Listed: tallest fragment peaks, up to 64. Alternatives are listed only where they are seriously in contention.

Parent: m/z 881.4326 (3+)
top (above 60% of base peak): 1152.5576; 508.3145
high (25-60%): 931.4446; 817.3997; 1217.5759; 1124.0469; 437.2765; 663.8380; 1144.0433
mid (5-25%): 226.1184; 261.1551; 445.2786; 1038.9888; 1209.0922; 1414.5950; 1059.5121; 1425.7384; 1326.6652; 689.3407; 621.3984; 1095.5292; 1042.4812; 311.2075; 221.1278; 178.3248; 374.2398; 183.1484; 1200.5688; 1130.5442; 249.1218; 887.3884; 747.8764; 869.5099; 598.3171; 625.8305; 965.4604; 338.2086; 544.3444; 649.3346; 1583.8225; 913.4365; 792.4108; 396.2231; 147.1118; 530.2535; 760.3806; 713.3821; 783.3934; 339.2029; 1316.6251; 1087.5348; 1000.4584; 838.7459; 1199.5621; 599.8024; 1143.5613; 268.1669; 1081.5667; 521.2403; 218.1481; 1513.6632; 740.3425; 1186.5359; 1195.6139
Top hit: AGPLGGLFRPDNMVSAQNGAGNNWAK (confidence 0.99)
Modifications: none
Formula: C114H176N36O35S
Theoretical neutral mass: 2641.2820 Da
Error: -2.3 ppm
Intensity explained: 68%
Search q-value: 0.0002
Measured neutral mass: 2641.276 Da
Order not shown by the fragments: A1-P3, P10-D11, G21-W24
Interpreted peaks: 147.11 y1, 218.15 y2, 226.12 b3, 268.17 int. GPL, 311.21 a4, 339.20 b4, 396.22 b5, 530.25 y10^2+, 598.32 b12^2+, 663.84 b13^2+, 689.34 y6, 713.38 b14^2+, 747.88 b15-H2O^2+, 760.38 y7, 783.39 b16-H2O^2+, 792.41 b16^2+, 817.40 y8, 869.51 b9, 887.39 y17^2+, 913.44 b18^2+, 931.44 y9, 965.46 y18^2+, 1038.99 y19^2+, 1042.48 y10-NH3, 1059.51 y10, 1081.57 b11, 1095.53 y20^2+, 1124.05 y21^2+, 1130.54 y11, 1143.56 y22-H2O^2+, 1144.04 y22-NH3^2+, 1152.56 y22^2+, 1195.61 b12, 1199.56 y12-H2O, 1200.57 y23-NH3^2+, 1209.09 y23^2+, 1217.58 y12, 1316.63 y13, 1326.67 b13, 1425.74 b14, 1583.82 b16

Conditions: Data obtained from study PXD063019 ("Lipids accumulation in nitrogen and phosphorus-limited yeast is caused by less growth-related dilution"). The study's record names Yarrowia lipolytica and Rhodotorula toruloides. The digest was prepared with trypsin. MS/MS fragmentation: HCD.